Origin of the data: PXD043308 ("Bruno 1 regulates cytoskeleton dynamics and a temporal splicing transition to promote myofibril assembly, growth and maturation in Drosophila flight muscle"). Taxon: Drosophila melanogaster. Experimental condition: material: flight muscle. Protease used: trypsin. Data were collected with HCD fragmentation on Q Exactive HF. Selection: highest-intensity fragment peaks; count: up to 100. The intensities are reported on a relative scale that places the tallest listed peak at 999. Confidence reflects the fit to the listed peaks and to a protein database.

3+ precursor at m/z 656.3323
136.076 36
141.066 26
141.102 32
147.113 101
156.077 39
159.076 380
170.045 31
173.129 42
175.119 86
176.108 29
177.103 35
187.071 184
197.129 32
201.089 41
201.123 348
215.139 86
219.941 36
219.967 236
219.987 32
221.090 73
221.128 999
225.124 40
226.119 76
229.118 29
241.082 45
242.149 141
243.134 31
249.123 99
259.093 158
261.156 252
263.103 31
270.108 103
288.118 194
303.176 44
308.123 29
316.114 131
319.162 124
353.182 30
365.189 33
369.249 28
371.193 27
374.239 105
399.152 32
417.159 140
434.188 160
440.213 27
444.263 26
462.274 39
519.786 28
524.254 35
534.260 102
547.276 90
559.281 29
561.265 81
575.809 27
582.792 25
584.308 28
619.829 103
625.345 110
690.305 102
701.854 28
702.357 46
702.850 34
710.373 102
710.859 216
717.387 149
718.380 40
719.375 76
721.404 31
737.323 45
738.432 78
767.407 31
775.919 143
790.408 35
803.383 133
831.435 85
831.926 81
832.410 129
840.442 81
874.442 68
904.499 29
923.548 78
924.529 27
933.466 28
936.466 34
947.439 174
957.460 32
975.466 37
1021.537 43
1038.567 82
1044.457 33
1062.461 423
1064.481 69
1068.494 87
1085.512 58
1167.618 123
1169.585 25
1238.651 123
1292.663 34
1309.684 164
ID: TGEELQAAEDK[+57.0215]INHLNK, probable
Elemental formula: C82H135N25O31
Calculated monoisotopic mass: 1965.9756 Da
Explained intensity: 38%
Observed mass: 1965.975 Da
Order not fixed by the main ion series: N13-H14
Assigned peaks:
b2-18: 141.066
y1: 147.113
b2: 159.076
y2: 261.156
b3-18: 270.108
b3: 288.118
internal GEE: 316.114
internal ELQ-18: 353.182
internal ELQ: 371.193
y3: 374.239
b4-18: 399.152
b4: 417.159
y7^2+: 462.274
y8^2+: 519.786
y9^2+: 584.308
y10^2+: 619.829
y5: 625.345
y12-18^2+: 710.373
y12-17^2+: 710.859
y12^2+: 719.375
y6-17: 721.404
y6: 738.432
y13-17^2+: 767.407
y13^2+: 775.919
y14-18^2+: 831.435
y14-17^2+: 831.926
y14^2+: 840.442
y7: 923.548
y16^2+: 933.466
y8-17: 1021.537
y8: 1038.567
b10: 1044.457
y9: 1167.618
y10: 1238.651
y11-17: 1292.663
y11: 1309.684